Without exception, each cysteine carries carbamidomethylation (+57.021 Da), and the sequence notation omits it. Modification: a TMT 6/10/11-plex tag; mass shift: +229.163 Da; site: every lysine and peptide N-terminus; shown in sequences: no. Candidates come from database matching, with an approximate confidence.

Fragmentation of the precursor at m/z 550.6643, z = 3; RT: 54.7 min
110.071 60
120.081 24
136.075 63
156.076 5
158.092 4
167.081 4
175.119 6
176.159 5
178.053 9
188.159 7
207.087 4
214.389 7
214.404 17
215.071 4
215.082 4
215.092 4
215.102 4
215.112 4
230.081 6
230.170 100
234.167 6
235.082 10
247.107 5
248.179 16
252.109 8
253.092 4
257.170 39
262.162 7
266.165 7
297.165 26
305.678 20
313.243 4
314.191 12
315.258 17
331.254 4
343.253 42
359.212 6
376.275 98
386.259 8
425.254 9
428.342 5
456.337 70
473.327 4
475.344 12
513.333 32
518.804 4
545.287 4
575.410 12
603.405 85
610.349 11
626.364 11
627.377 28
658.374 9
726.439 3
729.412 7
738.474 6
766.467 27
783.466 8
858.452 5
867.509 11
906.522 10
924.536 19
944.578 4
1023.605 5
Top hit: ILFYTGVNHK
Confidence: 99%
Modified residues: only the fixed ones | Formula: C73[13C]8H126N16[15N]2O18 | Mass error: +0.3 ppm | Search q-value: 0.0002 | Neutral mass: 1648.971 Da
Matched peaks:
110.071 60 immonium H
120.081 24 immonium F
136.075 63 immonium Y
156.076 5 unassigned
158.092 4 unassigned
167.081 4 unassigned
175.119 6 unassigned
176.159 5 unassigned
178.053 9 unassigned
188.159 7 unassigned
207.087 4 unassigned
214.389 7 unassigned
214.404 17 unassigned
215.071 4 unassigned
215.082 4 unassigned
215.092 4 unassigned
215.102 4 unassigned
215.112 4 unassigned
230.081 6 unassigned
230.170 100 cleaved tag
234.167 6 unassigned
235.082 10 unassigned
247.107 5 unassigned
248.179 16 unassigned
252.109 8 NH internal
253.092 4 unassigned
257.170 39 y2 2+
262.162 7 unassigned
266.165 7 unassigned
297.165 26 unassigned
305.678 20 y3-NH3 2+
313.243 4 unassigned
314.191 12 y3 2+
315.258 17 a1
331.254 4 unassigned
343.253 42 b1
359.212 6 unassigned
376.275 98 y1
386.259 8 unassigned
425.254 9 unassigned
428.342 5 a2
456.337 70 b2
473.327 4 unassigned
475.344 12 unassigned
513.333 32 y2
518.804 4 unassigned
545.287 4 unassigned
575.410 12 a3
603.405 85 b3
610.349 11 y3-NH3
626.364 11 unassigned
627.377 28 y3
658.374 9 unassigned
726.439 3 y4
729.412 7 unassigned
738.474 6 a4
766.467 27 b4
783.466 8 y5
858.452 5 unassigned
867.509 11 b5
906.522 10 b6-H2O
924.536 19 b6
944.578 4 unassigned
1023.605 5 b7

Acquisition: Enzyme used for proteolysis: trypsin.